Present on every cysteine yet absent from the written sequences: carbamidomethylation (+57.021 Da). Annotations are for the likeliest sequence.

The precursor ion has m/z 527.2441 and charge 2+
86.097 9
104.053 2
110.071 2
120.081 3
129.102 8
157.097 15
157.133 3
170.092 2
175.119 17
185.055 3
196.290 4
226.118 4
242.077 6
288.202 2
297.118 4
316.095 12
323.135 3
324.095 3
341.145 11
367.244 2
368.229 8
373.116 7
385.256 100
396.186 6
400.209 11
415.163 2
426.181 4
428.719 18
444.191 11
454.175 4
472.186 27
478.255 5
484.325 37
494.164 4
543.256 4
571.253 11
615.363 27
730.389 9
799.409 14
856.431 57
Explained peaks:
mz,ion
175.119,y1 +R
288.202,y2 +L
385.256,y3 +P
484.325,y4 +V
615.363,y5 +M
730.389,y6 +D
157.097,b2 +VG
324.095,b3 +S[+79.9663]
367.244,y3-H2O
368.229,y3-NH3
799.409,y7-H3PO4
400.209,y7-H3PO4²⁺
856.431,y8-H3PO4
428.719,y8-H3PO4²⁺
226.118,b3-H3PO4
341.145,b4-H3PO4
472.186,b5-H3PO4
571.253,b6-H3PO4
129.102,a2
478.255,precursor-H3PO4²⁺
86.097,imm(L/I)
104.053,imm(M)
Matches:
* VGS[+79.9663]DMVPLR | very strong
Modified residues: phosphorylation on S3; Precursor mass error: +1.0 ppm; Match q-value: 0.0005; Organism: Sordaria macrospora; Neutral mass: 1052.474 Da

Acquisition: The sample was taken from Sordaria macrospora. Conditions of this sample: strain: R19027 (wild type); genotype: wild type; genome: PRJNA391581; material: mycelium; time: 7 days; medium: BMM liquid medium; method: trypsin digestion, pH 8. Digestion: trypsin.